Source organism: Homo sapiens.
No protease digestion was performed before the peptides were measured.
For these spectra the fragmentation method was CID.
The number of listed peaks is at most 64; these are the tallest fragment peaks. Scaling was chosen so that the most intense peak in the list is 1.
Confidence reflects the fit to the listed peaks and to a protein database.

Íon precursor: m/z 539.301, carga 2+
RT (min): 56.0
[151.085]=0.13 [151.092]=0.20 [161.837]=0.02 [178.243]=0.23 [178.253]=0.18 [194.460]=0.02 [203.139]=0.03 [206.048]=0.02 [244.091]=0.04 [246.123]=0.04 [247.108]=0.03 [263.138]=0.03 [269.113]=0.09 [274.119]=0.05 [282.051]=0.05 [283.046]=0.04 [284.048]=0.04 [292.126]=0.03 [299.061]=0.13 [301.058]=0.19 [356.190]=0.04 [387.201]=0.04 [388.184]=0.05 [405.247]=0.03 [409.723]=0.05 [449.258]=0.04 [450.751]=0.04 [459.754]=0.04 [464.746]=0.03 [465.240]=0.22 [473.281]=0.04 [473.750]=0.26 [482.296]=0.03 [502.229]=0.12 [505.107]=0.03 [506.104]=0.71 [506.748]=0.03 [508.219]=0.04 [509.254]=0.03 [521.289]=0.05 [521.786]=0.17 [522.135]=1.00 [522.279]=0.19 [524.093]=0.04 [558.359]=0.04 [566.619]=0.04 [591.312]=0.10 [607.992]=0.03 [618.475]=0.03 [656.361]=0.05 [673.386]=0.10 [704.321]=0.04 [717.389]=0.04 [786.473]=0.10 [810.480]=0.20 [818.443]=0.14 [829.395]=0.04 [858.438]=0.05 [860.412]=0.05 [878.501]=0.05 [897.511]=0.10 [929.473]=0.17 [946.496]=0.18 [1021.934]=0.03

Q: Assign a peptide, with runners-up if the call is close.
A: QYIDKLNAL
Chance of being right: 99%
Runners-up: none close

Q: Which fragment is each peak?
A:
* 203.139 = y2
* 558.359 = y5
* 673.386 = y6
* 786.473 = y7
* 292.126 = b2
* 946.496 = b8
* 473.750 = b8^2+
* 656.361 = y6-NH3
* 274.119 = b2-H2O
* 387.201 = b3-H2O
* 388.184 = b3-NH3
* 502.229 = b4-H2O
* 858.438 = b7-NH3
* 929.473 = b8-NH3
* 464.746 = b8-H2O^2+
* 465.240 = b8-NH3^2+

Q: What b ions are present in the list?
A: b2 and b8.

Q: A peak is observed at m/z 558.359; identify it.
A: For m/z 558.359, the assignment is y5: the last 5 residues (KLNAL), charge 1+.

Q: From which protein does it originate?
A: Protein Daple (CCDC88C, Q9P219), residues 1369 to 1377.

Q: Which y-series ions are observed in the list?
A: y2, y5, y6 and y7.